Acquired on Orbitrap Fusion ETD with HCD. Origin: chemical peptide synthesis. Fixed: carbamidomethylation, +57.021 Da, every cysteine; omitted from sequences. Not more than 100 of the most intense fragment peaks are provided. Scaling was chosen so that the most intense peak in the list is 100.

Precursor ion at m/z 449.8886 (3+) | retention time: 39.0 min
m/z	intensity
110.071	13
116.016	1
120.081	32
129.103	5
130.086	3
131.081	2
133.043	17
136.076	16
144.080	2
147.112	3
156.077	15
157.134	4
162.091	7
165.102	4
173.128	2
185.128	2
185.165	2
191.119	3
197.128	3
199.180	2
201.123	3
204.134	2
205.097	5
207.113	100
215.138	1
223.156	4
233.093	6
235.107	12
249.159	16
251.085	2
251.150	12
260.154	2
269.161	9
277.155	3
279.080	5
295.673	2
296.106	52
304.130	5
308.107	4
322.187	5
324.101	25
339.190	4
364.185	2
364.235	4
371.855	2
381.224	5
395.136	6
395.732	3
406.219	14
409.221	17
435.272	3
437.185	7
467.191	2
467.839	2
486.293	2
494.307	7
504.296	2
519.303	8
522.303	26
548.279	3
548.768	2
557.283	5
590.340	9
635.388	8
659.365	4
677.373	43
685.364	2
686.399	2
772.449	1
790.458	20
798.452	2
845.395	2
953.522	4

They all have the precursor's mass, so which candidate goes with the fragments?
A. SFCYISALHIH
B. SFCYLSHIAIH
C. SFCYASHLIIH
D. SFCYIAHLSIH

SFCYISALHIH, labeled A. Matched b and y fragment ions: 15 for A, 12 for B, 8 for C and 10 for D.

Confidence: 99%
Annotation: 156.077 (y1), 269.161 (y2), 406.219 (y3), 519.303 (y4), 260.154 (y4^2), 590.340 (y5), 295.673 (y5^2), 677.373 (y6), 339.190 (y6^2), 790.458 (y7), 395.732 (y7^2), 953.522 (y8), 557.283 (y9^2), 371.855 (y9^3), 235.107 (b2), 395.136 (b3), 251.150 (y2-18), 659.365 (y6-18), 772.449 (y7-18), 548.279 (y9-18^2), 207.113 (a2), 157.134 (internal-AL-28), 173.128 (internal-IS-28), 185.128 (internal-AL), 201.123 (internal-IS), 249.159 (internal-YI-28), 277.155 (internal-YI), 296.106 (internal-CY-28), 308.107 (internal-FC), 322.187 (internal-ALH), 324.101 (internal-CY), 364.185 (internal-YIS), 364.235 (internal-LHI), 409.221 (internal-SALH), 435.272 (internal-ALHI), 437.185 (internal-CYI), 110.071 (imm. H), 120.081 (imm. F), 133.043 (imm. C(cam)), 136.076 (imm. Y)